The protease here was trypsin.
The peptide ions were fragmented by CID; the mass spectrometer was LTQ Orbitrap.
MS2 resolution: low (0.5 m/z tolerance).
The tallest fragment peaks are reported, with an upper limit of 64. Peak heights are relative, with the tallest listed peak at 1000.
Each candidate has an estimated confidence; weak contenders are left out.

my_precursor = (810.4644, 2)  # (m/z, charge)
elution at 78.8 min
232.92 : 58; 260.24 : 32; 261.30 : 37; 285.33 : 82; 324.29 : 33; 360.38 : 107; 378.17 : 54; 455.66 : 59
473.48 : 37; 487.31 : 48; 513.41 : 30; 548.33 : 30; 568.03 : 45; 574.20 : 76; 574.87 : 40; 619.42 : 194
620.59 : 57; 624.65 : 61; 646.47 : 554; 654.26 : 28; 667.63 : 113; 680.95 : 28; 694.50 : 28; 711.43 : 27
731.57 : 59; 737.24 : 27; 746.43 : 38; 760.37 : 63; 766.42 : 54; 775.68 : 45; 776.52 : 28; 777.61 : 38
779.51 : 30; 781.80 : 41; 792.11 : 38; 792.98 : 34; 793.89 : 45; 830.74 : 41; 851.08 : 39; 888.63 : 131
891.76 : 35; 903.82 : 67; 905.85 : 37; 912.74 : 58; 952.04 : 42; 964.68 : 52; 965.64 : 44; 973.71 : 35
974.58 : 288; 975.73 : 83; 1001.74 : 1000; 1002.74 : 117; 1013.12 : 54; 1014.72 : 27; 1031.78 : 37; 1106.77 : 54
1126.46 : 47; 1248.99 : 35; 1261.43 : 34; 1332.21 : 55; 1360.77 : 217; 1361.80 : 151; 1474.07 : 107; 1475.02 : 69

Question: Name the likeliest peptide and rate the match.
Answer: AGRFVDEIIPYVIK
Probability: 99%

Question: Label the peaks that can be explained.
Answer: 260.24: y2; 285.33: b3; 513.41: b5-H2O; 619.42: y5; 620.59: y5 13C; 646.47: b6; 888.63: b8; 973.71: a9; 974.58: y8; 975.73: y8 13C; 1001.74: b9; 1002.74: b9 13C; 1360.77: b12; 1361.80: b12 13C; 1474.07: b13 or y12-H2O

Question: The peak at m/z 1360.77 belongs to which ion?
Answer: m/z 1360.77 is b12: the first 12 residues (AGRFVDEIIPYV), charge 1+.

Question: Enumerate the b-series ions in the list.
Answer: b3, b6, b8, b9 and b12.

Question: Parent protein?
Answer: Beta-ketothiolase (A4U53_29915, A0A179BF71, Rhizobium leguminosarum), residues 193 to 206 (not unique: other genes encoding it, 5).